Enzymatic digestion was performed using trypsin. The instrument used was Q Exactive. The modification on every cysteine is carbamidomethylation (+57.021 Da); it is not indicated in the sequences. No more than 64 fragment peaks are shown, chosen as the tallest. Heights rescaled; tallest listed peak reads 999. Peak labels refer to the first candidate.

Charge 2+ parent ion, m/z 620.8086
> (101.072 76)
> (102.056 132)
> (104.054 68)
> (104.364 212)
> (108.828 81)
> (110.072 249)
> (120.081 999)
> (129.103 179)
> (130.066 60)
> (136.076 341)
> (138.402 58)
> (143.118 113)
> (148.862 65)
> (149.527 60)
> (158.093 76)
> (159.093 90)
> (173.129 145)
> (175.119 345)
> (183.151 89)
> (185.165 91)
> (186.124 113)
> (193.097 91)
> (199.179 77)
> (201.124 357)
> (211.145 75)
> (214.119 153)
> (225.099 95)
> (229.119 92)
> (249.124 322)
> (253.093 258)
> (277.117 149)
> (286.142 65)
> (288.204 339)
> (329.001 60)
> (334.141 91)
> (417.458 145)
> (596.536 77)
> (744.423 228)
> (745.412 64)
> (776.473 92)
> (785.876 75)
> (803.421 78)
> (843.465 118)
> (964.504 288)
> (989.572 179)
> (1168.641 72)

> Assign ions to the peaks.
175.119 = y1; 288.204 = y2; 744.423 = y6; 964.504 = y8; 277.117 = b2; 334.141 = b3; 158.093 = y1-17; 249.124 = a2; 186.124 = int. NV-28; 214.119 = int. NV; 102.056 = immonium E; 120.081 = immonium F; 136.076 = immonium Y; 159.093 = immonium W

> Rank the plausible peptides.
{"FEGYGWNVIR": "99%"}

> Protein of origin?
Transketolase (tkt, A0ABR4R9H4), residues 220 to 229.

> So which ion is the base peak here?
Ion immonium F is the peak at m/z 120.081: the immonium ion of phenylalanine.

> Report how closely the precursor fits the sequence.
Compared with the calculated m/z (620.8091), the error amounts to -0.8 ppm.